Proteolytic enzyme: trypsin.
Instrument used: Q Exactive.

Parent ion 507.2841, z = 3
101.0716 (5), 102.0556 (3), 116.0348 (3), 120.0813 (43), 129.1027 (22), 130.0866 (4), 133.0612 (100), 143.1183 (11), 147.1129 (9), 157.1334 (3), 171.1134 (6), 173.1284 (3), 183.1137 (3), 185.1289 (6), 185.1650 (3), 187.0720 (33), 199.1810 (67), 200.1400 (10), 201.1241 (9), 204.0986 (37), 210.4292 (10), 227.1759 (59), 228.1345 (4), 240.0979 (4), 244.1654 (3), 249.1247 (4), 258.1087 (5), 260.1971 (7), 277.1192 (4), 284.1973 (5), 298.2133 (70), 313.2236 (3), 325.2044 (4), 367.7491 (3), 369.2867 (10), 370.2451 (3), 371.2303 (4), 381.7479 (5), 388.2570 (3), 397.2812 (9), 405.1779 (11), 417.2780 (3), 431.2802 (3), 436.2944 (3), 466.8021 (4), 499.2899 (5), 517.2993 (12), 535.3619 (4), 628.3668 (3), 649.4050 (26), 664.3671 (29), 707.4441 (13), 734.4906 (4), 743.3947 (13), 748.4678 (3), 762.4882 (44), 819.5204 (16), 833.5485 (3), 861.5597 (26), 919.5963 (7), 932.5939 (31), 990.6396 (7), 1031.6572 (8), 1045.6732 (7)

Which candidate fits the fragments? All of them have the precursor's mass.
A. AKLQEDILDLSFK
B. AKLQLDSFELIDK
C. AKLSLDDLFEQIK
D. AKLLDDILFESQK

Which one? C, AKLSLDDLFEQIK. Series b and y, matched ions: 3 for A, 3 for B, 9 for C and 3 for D.

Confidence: 0.99
Peak identities: {"imm. Q": 101.07, "imm. E": 102.06, "imm. F": 120.08, "y1-H2O": 129.10, "y1-NH3": 130.09, "y1": 147.11, "b2-NH3": 183.11, "b2": 200.14, "y2": 260.20, "b3": 313.22, "y3-H2O": 370.25, "y3-NH3": 371.23, "y3": 388.26, "y4-H2O": 499.29, "y4": 517.30, "b6": 628.37, "y5": 664.37, "b7": 743.39}